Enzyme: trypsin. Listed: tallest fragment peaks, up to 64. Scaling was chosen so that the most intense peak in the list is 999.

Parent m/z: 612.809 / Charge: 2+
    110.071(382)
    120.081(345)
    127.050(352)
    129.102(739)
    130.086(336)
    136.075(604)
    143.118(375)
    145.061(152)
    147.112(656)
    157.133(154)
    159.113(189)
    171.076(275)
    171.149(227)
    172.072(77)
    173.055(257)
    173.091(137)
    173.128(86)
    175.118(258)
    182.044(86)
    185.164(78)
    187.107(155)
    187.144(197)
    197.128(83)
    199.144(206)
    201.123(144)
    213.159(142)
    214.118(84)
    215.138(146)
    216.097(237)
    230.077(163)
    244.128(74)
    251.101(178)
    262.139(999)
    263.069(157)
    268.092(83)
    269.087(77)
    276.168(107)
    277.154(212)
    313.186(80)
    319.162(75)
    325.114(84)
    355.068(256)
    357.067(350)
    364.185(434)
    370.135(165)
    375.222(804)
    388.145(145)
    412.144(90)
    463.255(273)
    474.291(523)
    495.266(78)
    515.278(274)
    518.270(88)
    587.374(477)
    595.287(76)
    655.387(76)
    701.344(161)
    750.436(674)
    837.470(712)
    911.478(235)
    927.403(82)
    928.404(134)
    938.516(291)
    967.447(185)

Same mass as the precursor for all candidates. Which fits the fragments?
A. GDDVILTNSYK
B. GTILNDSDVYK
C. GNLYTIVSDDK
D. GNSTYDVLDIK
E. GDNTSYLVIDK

E, sequence GDNTSYLVIDK. A count of matched b and y ions gives 2 for A, 2 for B, 3 for C, 4 for D and 10 for E.

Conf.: firm, 99%
Fragment assignments: y1-18 = 129.102, y1-17 = 130.086, imm. Y = 136.075, a2 = 145.061, y1 = 147.112, b2 = 173.055, internal LV-28 = 185.164, internal LV = 213.159, internal NT = 216.097, internal DN = 230.077, y2-18 = 244.128, internal SY = 251.101, y2 = 262.139, b3-18 = 269.087, internal YL = 277.154, internal SYL = 364.185, b4-18 = 370.135, y3 = 375.222, b4 = 388.145, internal SYLV = 463.255, y4 = 474.291, y9-17(2+) = 518.270, y5 = 587.374, y6 = 750.436, y7 = 837.470, y8 = 938.516